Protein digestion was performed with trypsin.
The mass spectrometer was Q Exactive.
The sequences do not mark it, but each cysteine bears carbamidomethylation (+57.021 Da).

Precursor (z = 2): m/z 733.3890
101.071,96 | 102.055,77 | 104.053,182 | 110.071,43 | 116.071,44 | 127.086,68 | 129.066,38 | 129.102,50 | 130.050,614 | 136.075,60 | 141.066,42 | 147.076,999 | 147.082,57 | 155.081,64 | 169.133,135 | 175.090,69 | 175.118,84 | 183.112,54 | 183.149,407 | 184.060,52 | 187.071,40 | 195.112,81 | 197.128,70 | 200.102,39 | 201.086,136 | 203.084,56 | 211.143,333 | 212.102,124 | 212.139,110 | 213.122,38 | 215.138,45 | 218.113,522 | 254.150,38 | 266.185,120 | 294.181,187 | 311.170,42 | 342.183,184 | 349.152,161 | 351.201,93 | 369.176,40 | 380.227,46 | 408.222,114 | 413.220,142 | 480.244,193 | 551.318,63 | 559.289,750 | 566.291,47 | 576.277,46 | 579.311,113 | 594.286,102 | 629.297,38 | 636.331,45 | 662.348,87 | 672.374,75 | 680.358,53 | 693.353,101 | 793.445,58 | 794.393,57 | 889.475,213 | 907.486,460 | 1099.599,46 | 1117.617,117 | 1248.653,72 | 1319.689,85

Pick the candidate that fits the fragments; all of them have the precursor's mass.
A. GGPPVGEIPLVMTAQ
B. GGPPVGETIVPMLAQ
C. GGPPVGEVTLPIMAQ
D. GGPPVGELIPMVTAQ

Answer: C, GGPPVGEVTLPIMAQ. Ion matches (b and y): 8 for A, 9 for B, 14 for C and 7 for D.

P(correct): 0.99
Interpreted peaks: 101.071 = immonium Q, 102.055 = immonium E, 104.053 = immonium M, 127.086 = int(GP-CO), 129.066 = y1-H2O, 130.050 = y1-NH3, 147.076 = y1, 155.081 = int(GP), 169.133 = int(PV-CO), 175.090 = int(MA-CO), 183.149 = int(LP-CO), 187.071 = int(GE), 195.112 = int(PP), 197.128 = int(PV), 200.102 = y2-H2O, 201.086 = y2-NH3, 203.084 = int(MA), 211.143 = int(LP), 212.102 = b3, 215.138 = int(TL), 218.113 = y2, 254.150 = int(PVG), 294.181 = int(PPV), 342.183 = int(PIM), 349.152 = y3, 351.201 = int(GPPV), 380.227 = a5, 408.222 = b5, 413.220 = int(PIMA), 480.244 = int(PPVGE), 559.289 = y5, 566.291 = a7, 576.277 = b7-H2O, 579.311 = int(PPVGEV), 594.286 = b7, 672.374 = y6, 693.353 = b8, 794.393 = b9, 889.475 = b10-H2O, 907.486 = b10, 1117.617 = b12, 1248.653 = b13, 1319.689 = b14